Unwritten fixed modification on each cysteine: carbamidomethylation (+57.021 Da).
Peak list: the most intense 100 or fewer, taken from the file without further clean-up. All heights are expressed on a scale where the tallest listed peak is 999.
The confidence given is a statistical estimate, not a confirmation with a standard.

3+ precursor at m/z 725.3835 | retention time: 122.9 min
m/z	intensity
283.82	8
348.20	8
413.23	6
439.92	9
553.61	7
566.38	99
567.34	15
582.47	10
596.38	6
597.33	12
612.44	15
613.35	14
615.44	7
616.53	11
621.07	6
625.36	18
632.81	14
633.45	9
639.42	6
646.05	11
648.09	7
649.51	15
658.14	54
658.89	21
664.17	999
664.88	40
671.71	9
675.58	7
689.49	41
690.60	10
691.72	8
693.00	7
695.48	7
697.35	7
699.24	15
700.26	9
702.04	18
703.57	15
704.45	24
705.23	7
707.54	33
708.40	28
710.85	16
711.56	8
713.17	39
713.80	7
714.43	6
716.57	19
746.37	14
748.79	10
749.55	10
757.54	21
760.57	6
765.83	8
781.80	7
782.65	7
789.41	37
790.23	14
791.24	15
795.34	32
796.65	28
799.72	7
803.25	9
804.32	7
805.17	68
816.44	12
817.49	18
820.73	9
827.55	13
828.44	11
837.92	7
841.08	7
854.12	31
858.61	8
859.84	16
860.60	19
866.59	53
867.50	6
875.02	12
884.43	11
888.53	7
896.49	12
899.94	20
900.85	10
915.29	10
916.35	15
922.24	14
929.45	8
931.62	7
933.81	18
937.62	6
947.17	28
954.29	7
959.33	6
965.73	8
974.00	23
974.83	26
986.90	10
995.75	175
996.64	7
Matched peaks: 566.38 y5, 689.49 y12++, 789.41 y14++, 947.17 y16++, 664.17 y17+++, 805.17 b14++, 866.59 y8-H2O, 995.75 y17++ or b18++, 567.34 y5 iso1, 867.50 y8-H2O iso1
Ranking:
- ALPWESIIDK(+8)EGNFPVQGR(+10), probability 0.99
Molecular formula: C86[13C]12H150N20[15N]6O29
Calculated mass: 2173.1287 Da
Error: -0.0 ppm
Matched intensity: 56%
Source protein: Uncharacterized protein (NWMN_1354, A0A0H3KCS1)
Location: 77-95
Neutral mass: 2173.129 Da
Residues whose order the peaks leave open: A1-L2, W4-E5, S6-I7, I8-F14, P15-R19

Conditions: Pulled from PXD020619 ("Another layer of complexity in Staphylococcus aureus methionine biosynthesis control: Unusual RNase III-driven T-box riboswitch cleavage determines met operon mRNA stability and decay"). Origin (species): Staphylococcus aureus subsp. aureus str. Newman. Digestion was done with trypsin. Precursor fragmentation: CID. Fragments were measured at unit resolution, so match them within 0.5 m/z.